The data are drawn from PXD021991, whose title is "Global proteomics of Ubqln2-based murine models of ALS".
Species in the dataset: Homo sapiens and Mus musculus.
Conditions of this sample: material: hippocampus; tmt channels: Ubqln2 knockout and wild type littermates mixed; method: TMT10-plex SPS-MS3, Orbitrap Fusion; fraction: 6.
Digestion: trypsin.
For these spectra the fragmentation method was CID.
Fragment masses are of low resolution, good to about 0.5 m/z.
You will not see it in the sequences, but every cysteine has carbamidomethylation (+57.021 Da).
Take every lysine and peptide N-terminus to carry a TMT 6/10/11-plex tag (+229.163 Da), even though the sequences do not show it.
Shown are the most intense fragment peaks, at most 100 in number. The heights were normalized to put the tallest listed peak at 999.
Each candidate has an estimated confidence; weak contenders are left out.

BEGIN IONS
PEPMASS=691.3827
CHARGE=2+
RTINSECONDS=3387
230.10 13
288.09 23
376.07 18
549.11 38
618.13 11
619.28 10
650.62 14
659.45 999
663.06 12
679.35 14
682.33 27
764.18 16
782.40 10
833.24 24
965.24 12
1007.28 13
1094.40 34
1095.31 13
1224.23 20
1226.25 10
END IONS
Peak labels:
- y1, 376.07
- b3, 618.13
- precursor-H2O^2, 682.33
Best match: MQEM(ox)LQK, 85%
Modified residues: oxidation on M4
Molecular formula: C53[13C]8H106N12[15N]2O17S2
Precursor error: -0.2 ppm
Matched intensity: 4%
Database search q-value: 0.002
From protein: Septin-5 (Septin5, Q9Z2Q6)
Organism: Mus musculus
Observed mass: 1380.751 Da
Residues whose order the peaks leave open: M1-E3, M4-Q6